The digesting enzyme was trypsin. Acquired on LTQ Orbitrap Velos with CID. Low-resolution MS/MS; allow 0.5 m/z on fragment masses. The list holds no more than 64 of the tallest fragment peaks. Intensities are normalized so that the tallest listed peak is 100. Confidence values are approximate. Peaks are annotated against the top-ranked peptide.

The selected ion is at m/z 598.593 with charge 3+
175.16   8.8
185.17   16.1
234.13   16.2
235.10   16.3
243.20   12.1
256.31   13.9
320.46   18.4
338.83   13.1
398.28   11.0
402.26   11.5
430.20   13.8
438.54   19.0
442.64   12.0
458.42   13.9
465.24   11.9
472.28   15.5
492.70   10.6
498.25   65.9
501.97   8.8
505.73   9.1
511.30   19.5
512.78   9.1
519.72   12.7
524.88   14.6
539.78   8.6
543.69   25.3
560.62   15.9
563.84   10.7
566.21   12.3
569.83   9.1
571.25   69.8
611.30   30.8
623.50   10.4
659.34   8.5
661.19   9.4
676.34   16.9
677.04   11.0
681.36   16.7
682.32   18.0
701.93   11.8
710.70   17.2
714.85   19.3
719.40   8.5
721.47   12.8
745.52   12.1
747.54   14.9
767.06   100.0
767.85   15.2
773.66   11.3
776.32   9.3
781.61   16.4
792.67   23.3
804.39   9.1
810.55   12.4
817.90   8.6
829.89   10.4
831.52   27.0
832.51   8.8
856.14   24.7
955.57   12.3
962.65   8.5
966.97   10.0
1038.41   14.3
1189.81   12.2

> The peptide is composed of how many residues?
Number of residues: 14.

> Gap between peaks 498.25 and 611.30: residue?
It works out to 113.05, which fits leucine or isoleucine (L/I) (residue mass 113.08).

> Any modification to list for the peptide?
Yes, as follows: carbamidomethylation on C1, carbamidomethylation on C8 and carbamidomethylation on C13.

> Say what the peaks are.
175.16 → y1
234.13 → a2
402.26 → b7^2
498.25 → y3
611.30 → y4
659.34 → y10^2
721.47 → b12-H2O^2
767.06 → y12^2
810.55 → b13^2
831.52 → y6
832.51 → y6+i

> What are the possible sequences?
C[Carbamidomethyl]TSQKPTC[Carbamidomethyl]GYLYC[Carbamidomethyl]R
Conf.: 0.90

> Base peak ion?
You are looking at y12^2 at m/z 767.06, which corresponds to the last 12 residues (SQKPTCGYLYCR), charge 2+.

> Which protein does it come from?
Uncharacterized protein (A0A8D0SLH5), residues 88 to 101; the same sequence is also encoded elsewhere (other genes: 3).

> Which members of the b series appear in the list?
b7 and b13.

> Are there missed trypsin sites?
Count: 0.